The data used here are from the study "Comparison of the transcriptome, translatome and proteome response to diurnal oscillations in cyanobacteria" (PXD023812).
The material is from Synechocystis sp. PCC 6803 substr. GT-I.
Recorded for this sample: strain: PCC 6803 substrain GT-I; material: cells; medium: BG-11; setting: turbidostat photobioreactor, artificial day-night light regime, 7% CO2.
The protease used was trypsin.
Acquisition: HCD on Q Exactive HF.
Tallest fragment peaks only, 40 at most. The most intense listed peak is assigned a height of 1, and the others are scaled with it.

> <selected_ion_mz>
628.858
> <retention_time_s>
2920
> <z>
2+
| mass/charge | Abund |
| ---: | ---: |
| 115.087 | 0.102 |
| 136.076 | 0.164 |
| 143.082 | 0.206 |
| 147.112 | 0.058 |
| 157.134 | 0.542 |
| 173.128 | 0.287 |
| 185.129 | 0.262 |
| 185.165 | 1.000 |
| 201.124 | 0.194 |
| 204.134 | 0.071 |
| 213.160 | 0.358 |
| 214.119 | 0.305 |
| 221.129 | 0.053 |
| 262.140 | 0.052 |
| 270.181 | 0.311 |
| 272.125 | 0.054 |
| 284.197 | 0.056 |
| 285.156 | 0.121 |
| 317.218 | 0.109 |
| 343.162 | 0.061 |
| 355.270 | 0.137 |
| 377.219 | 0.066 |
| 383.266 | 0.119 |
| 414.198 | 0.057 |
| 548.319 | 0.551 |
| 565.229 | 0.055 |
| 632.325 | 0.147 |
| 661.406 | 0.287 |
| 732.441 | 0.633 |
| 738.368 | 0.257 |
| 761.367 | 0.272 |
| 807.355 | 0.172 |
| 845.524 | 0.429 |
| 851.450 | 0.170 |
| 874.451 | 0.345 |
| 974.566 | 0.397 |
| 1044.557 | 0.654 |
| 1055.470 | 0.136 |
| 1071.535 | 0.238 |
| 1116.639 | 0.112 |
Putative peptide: VIGLLEAEDIGK - 99%
Calculated mass: 1255.7024 Da
Share of listed intensity explained: 38%
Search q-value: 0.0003
Protein's organism: Synechocystis sp.
Neutral mass: 1255.701 Da
Peak annotations: y1 (147.112); y2 (204.134); y3 (317.218); y6 (632.325); y7 (761.367); y8 (874.451); y10 (1044.557); b2 (213.160); b3 (270.181); b4 (383.266); a2 (185.165); a4 (355.270); int IGL (284.197)